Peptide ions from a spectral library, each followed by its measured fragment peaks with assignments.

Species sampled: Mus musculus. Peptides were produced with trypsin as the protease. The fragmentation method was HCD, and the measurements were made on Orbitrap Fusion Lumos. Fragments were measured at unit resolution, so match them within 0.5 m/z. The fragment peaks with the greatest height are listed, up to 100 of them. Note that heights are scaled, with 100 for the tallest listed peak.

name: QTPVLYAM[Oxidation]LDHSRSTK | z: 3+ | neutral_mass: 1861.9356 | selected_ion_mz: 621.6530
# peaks
129.16|12; 136.10|14 (imm Y); 140.02|13; 145.10|8; 147.06|14 (y1)
157.05|11; 169.12|30; 175.01|14; 183.20|7; 184.03|19
185.06|30; 197.14|15; 199.17|10; 201.16|9; 202.21|15 (a2)
212.16|25 (b2-H2O); 213.12|17; 214.21|9; 215.06|11; 227.12|12
230.09|18 (b2); 243.18|8; 272.09|17; 276.18|8; 310.26|13
314.07|10; 358.18|15; 383.22|9; 407.60|9; 409.20|9 (b4-NH3)
437.05|18; 438.00|9; 443.04|68; 472.86|20; 485.14|13
492.65|10; 497.12|13; 513.38|18; 516.28|9; 531.28|10
536.28|8; 539.53|9; 545.48|34 (y14+++ or y9++); 546.25|8; 549.31|13
551.15|14; 557.32|15; 573.05|8; 578.52|13 (y5); 579.37|13
581.14|18; 582.05|8; 591.48|10; 594.40|15; 598.54|8
604.24|16; 607.54|11; 609.89|15; 612.60|13; 613.31|10
615.74|29; 630.73|9; 644.37|9; 646.39|9; 654.92|17
662.95|36 (y11++); 664.01|100; 665.30|11; 675.90|11; 685.07|8
687.37|15; 688.17|12; 710.55|11; 715.40|17 (y6); 719.55|40 (y12++)
720.31|24; 736.43|20; 737.45|13; 744.94|13; 768.76|8
769.53|12; 785.80|48; 808.65|15 (b14++ or y14-H2O++); 814.46|23; 815.45|7
817.63|81 (y14++); 818.47|18; 823.47|20; 824.45|15; 825.67|9
867.47|9; 887.56|8; 910.53|9; 944.53|15; 984.48|8
997.56|14; 998.64|9; 1001.60|13; 1031.63|8; 1326.82|14
Estimated probability: 99%